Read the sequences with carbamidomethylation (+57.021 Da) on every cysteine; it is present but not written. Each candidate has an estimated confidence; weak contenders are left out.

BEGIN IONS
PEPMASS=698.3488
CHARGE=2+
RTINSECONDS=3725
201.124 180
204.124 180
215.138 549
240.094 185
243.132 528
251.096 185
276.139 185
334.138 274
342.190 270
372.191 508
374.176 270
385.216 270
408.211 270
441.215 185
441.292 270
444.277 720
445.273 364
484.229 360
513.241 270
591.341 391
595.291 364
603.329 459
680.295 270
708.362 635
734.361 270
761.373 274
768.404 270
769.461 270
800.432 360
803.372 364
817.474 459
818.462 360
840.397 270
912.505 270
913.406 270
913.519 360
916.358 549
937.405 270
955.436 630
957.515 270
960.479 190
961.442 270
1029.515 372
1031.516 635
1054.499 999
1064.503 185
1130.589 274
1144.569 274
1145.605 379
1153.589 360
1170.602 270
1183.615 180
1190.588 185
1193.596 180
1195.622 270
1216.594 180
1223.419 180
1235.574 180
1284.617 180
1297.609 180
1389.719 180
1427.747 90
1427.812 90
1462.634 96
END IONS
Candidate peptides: {"ELVVSCLGFDTR": "fairly confident"}
Theoretical neutral mass: 1394.6864 Da
Cleavages seen: 5 of 11
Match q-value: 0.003
Order not shown by the fragments: E1-L2, S5-C6, G8-R12
Ions assigned: y5 (595.291); y6 (708.362); y8 (955.436); y9 (1054.499); y10 (1153.589); b2 (243.132); y8-H2O (937.405); a2 (215.138)

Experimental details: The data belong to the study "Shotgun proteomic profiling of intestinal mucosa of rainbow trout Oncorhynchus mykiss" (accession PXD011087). The sample comes from Oncorhynchus mykiss. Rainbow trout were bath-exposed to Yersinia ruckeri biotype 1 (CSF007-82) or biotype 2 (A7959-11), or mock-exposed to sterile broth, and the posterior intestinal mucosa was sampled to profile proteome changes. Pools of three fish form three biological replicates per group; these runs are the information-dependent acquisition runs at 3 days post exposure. Posterior intestinal mucosa scraped, pooled from 3 fish, lysed in urea/thiourea/CHAPS buffer, FASP digestion with trypsin/Lys-C, iRT peptides spiked; microflow C18 LC on TripleTOF 5600+, information-dependent acquisition (Top-40) for library, SWATH for quantification. Recorded for this sample: material: posterior intestinal mucosa; treatment: Yersinia ruckeri biotype 1 (CSF007-82) bath exposure; time: 3 days post exposure; extract: FASP tryptic digest. Digestion of the proteins employed trypsin. Data were collected on TripleTOF 5600.